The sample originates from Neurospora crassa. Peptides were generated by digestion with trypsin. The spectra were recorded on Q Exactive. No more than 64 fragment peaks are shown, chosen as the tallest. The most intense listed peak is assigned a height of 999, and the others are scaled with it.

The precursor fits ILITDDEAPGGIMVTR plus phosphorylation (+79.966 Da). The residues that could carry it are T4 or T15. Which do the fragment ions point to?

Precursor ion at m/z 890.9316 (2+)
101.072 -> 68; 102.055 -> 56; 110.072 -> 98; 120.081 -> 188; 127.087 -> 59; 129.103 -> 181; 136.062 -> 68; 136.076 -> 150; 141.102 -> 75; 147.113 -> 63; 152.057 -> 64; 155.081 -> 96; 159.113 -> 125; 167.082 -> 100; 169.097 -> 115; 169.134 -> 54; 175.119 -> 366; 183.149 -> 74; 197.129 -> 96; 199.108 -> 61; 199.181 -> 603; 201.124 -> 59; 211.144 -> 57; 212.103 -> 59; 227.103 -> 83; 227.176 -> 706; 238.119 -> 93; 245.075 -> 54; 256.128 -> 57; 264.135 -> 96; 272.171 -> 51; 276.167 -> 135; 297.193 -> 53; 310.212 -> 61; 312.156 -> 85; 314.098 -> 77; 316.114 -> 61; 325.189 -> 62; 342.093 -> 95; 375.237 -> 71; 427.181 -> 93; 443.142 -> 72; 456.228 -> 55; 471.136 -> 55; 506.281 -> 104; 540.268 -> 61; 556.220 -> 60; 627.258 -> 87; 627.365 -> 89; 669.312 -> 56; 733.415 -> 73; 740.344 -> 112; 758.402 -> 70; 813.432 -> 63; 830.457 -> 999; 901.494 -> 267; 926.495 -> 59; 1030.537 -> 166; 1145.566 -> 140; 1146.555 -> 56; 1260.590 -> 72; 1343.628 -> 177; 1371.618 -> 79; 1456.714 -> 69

Answer: T4 (ILIT(ph)DDEAPGGIMVTR). The ion evidence from y8+ at 830.457, y9+ at 901.494 and y10+ at 1030.537 matches a modified T4 and not a modification on T15.

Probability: 0.99
Ion assignments:
- y8+, 830.457
- b2+, 227.176
- a2+, 199.181
- y1+, 175.119
- y9+, 901.494
- y13-H3PO4+, 1343.628
- y10+, 1030.537
- y11+, 1145.566
- y2+, 276.167
- internal AP, 169.097
- y4+, 506.281
- internal PG, 155.081
- internal AP-CO, 141.102
- y12+, 1260.590
- y3+, 375.237
- y14-H3PO4+, 1456.714
- y8-NH3+, 813.432
- internal PGGI, 325.189
- internal DEA, 316.114
- internal PG-CO, 127.087
- internal VT, 201.124
- internal PGG, 212.103
- imm E, 102.055
- internal PGGIM, 456.228
- internal DE, 245.075